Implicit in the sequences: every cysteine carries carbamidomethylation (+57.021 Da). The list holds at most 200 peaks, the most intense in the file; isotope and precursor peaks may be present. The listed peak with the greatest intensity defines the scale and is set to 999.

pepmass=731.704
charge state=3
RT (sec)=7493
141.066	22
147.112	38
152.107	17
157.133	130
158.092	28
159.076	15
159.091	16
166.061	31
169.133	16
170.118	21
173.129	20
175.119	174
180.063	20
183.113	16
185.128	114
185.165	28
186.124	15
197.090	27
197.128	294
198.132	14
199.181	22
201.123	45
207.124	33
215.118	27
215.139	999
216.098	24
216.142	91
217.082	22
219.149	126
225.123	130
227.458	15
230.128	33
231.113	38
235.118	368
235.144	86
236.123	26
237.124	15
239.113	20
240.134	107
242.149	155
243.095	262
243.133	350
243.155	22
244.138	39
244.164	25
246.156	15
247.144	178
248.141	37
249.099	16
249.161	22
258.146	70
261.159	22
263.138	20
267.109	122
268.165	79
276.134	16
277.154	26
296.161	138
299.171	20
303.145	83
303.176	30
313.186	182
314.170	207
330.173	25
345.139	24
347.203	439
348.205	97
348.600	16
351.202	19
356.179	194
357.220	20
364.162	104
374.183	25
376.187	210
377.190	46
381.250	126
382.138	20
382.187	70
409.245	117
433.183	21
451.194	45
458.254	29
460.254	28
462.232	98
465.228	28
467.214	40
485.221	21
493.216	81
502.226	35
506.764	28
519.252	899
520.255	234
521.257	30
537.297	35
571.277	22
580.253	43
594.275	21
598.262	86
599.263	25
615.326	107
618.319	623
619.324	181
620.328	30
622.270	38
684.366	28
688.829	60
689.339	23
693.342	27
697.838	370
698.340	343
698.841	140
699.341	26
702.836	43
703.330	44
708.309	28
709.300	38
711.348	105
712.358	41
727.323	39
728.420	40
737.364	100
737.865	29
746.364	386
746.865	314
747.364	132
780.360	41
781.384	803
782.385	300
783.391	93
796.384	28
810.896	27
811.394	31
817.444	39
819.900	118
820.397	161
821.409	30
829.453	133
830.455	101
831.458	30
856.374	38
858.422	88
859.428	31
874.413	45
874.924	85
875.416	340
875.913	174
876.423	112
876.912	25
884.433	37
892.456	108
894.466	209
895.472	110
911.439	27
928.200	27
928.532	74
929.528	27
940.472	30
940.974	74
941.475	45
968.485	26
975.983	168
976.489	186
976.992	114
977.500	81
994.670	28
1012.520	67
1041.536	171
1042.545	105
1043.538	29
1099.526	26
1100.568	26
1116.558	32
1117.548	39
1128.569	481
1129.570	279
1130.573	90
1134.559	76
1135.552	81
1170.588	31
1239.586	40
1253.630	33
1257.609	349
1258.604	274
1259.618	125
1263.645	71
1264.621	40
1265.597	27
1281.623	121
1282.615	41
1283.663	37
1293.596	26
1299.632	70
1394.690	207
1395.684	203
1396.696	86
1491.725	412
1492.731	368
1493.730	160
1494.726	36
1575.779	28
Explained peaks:
y1 175.12
y2 246.16
y3 347.20
y4 462.23
y5 519.25
y6 618.32
y7 781.38
y8 894.47
y9 1041.54
y10 1128.57
y11 1257.61
y12(2+) 697.84
y13 1491.73
y13(2+) 746.36
y14(2+) 819.90
y16(2+) 940.47
y17(2+) 975.98
b2 243.13
b3 314.17
b11 1299.63
b13 1575.78
y1-NH3 158.09
y3-NH3 330.17
y5-NH3 502.23
y7-H2O(2+) 382.19
y11-H2O 1239.59
y12-H2O(2+) 688.83
y13-H2O(2+) 737.36
y14-H2O(2+) 810.90
y14-NH3(2+) 811.39
y15-H2O(2+) 874.92
y15-NH3(2+) 875.42
b2-H2O 225.12
b3-H2O 296.16
b4-H2O 409.25
b5-H2O 537.30
b6-H2O 684.37
b10-H2O 1134.56
b10-NH3 1135.55
b11-H2O 1281.62
a2 215.14
internal-LA-CO 157.13
internal-LA 185.13
internal-PH-CO 207.12
internal-ES 217.08
internal-PH 235.12
internal-YV-CO 235.14
internal-HE-CO 239.11
internal-LQ 242.15
internal-QF-CO 248.14
internal-HE-H2O 249.10
internal-LY-CO 249.16
internal-FL 261.16
internal-YV 263.14
internal-HE 267.11
internal-QF 276.13
internal-LY 277.15
internal-ALQ 313.19
internal-GDTA 345.14
internal-PHE 364.16
internal-PHES 451.19
internal-ALQF 460.25
internal-PHESF 598.26
internal-PHESFL 711.35
a2+i 216.14
internal-PH+i 236.12
internal-LQ+i 243.16
b2+i 244.14
y3+i 348.21
y5+i 520.26
y5+2i 521.26
internal-PHESF+i 599.26
y6+i 619.32
y6+2i 620.33
y12(2+)+i 698.34
y12(2+)+2i 698.84
y12(2+)+3i 699.34
internal-PHESFL+i 712.36
y13-H2O(2+)+i 737.87
y13(2+)+i 746.87
y13(2+)+2i 747.36
y7+i 782.39
y7+2i 783.39
y14(2+)+i 820.40
y15-NH3(2+)+i 875.91
y8+i 895.47
y17(2+)+i 976.49
y17(2+)+2i 976.99
y17(2+)+3i 977.50
y9+i 1042.55
y10+i 1129.57
y10+2i 1130.57
y11+i 1258.60
y11+2i 1259.62
b11-H2O+i 1282.62
y13+i 1492.73
y13+2i 1493.73
y13+3i 1494.73
Suggested sequence: ELALQFPHESFLYVGDTAR
Match confidence: 99%
Other possibilities: none in contention
Modified residues: none | Elemental formula: C101H149N25O30 | Calculated mass: 2192.0902 Da | Share of listed intensity explained: 74% | Cleavages seen: 16 of 18

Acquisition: Recorded for this sample: organism: Bdellovibrio bacteriovorus; material: cells; extract: whole cell extract; method: Q Exactive, HCD, 120 min gradient. The peptides result from digestion with trypsin. Tandem mass spectra were obtained by HCD.